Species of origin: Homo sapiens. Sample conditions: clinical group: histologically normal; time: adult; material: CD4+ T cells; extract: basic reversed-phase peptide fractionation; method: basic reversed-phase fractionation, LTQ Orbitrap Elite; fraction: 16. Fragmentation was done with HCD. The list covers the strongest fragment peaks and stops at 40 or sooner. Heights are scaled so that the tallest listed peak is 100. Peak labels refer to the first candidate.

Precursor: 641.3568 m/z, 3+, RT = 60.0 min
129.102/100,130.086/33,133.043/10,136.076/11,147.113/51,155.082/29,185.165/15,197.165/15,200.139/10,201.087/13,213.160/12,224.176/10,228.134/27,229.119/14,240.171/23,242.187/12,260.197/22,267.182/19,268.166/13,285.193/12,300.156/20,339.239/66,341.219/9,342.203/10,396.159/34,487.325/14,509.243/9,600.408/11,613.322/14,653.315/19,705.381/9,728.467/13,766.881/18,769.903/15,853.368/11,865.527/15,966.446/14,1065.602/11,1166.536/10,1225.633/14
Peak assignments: 129.102 is y1-H2O | 130.086 is y1-NH3 | 133.043 is imm C(cam) | 147.113 is y1 | 242.187 is y2-H2O | 260.197 is y2 | 267.182 is b2-H2O | 268.166 is b2-NH3 | 285.193 is b2 | 300.156 is int VEA | 341.219 is int INL | 342.203 is int LVE | 487.325 is y4 | 600.408 is y5 | 613.322 is y10²⁺ | 653.315 is b11-NH3²⁺ | 705.381 is y12²⁺ | 728.467 is y6 | 766.881 is b13-NH3²⁺ | 769.903 is y13²⁺ | 865.527 is y7 | 1065.602 is y9 | 1225.633 is y10
What it could be:
1) [Carbamyl]-KLVEALC[Carbamidomethyl]AEHQINLIK - 99%
Chemical formula: C84H144N24O25S | Monoisotopic mass: 1921.0455 Da | Share of listed intensity explained: 59% | Bonds covered: 11 of 15 | Organism: Homo sapiens | Residues the ladder does not order: K1-L2, A5-L6, A8-E9, N13-L14